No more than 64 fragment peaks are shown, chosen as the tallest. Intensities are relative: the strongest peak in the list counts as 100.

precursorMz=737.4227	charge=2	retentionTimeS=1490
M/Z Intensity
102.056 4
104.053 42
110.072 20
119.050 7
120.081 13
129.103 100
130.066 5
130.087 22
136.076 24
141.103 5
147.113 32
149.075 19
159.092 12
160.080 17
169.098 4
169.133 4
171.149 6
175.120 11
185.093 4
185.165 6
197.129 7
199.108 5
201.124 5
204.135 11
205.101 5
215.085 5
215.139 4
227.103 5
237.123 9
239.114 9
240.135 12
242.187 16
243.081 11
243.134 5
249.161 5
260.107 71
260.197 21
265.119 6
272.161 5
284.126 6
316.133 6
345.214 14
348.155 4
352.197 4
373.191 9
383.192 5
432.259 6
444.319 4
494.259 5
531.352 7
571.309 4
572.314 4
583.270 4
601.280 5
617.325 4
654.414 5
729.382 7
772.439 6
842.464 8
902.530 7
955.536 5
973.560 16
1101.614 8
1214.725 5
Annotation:
y1	147.11
y2	260.20
y4	444.32
y5	531.35
y9	973.56
b2	260.11
b3	373.19
y1-18	129.10
y1-17	130.09
y2-18	242.19
b2-17	243.08
ISA internal	272.16
imm E	102.06
imm M	104.05
Candidates, best first:
  MQIKAEEISAIIK	99%
Chemical formula: C65H116N16O20S | Calculated monoisotopic mass: 1472.8273 Da | Mass error: +2.4 ppm | Bonds covered: 7 of 12 | Protein's organism: Nitrospira moscoviensis | Observed mass: 1472.831 Da

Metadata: The sample was sourced from Nitrospira moscoviensis. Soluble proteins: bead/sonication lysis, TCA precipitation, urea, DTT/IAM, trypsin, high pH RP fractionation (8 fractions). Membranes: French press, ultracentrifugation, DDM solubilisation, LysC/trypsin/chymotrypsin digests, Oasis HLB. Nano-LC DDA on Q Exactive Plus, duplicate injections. Sample conditions: strain: M-1; genome: NZ_CP011801.1; material: cells; medium: NOB mineral salts medium with nitrite; setting: membrane bioreactor, steady state; extract: membrane protein fraction (DDM solubilised). The proteins underwent trypsin digestion.